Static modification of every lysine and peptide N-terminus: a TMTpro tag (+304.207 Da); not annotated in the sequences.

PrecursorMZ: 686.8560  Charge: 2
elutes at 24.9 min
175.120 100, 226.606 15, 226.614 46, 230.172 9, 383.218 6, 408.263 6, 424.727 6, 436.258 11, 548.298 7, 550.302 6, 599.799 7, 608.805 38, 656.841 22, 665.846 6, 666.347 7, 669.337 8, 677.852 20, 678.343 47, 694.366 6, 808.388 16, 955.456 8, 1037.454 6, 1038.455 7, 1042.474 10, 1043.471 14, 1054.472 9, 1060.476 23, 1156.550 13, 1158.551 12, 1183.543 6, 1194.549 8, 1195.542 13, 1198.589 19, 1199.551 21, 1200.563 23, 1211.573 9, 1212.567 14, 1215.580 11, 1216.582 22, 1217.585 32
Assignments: y1 at 175.120; y5 at 694.366; b1 at 436.258; b3 at 550.302; b5 at 808.388; b6 at 955.456; b8 at 1198.589; b8++ at 599.799; y4-NH3 at 548.298; a1 at 408.263; p-H2O++ at 677.852; p-NH3++ at 678.343
ID: MGGEEFSRR [99%]
Mods: only the fixed ones
Calculated monoisotopic mass: 1371.6890 Da
Mass error: +6.2 ppm
Matched intensity: 38%
Bonds covered: 6 of 8
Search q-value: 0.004
Protein match: Atlastin-1 (Atl1, Q8BH66)
Location: 408-416
Observed mass: 1371.697 Da
Order taken from the database: S7-R8

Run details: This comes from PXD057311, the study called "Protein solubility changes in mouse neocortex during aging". organism=Mus musculus. The sample: run type: fraction series; material: neocortex; fraction: basic pH fraction 54. Digest: trypsin. These are HCD spectra acquired on Orbitrap Exploris 480.